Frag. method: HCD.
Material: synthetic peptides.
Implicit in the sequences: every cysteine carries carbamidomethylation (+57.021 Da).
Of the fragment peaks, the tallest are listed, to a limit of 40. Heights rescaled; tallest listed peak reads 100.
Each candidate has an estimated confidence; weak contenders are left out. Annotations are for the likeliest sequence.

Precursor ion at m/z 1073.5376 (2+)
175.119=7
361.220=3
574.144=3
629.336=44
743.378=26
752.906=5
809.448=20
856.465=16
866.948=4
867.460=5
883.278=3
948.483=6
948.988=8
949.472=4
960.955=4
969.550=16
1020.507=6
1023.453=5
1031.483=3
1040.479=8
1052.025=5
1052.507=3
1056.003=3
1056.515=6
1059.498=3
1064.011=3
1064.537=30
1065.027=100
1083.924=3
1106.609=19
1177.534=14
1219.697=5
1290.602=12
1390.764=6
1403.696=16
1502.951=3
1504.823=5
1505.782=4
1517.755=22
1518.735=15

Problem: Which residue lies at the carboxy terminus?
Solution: That is arginine (R).

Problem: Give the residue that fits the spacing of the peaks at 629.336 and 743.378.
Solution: With a residue mass of 114.043, asparagine (N) matches the gap of 114.042.

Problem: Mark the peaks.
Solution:
175.119 → y1
361.220 → y3
629.336 → y6
743.378 → y7
752.906 → y14 2+
809.448 → y15 2+
856.465 → y8
866.948 → y16 2+
948.483 → y17 2+
948.988 → y17 2+ M+1
969.550 → y9
1023.453 → b9-NH3
1040.479 → b9
1064.537 → p-H2O 2+
1065.027 → p-NH3 2+
1106.609 → y10
1177.534 → b10
1219.697 → y11
1290.602 → b11
1390.764 → y13
1403.696 → b12
1504.823 → y14
1517.755 → b13

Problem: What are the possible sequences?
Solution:
* YSYDLNGNLHLLNPGNSVR 99%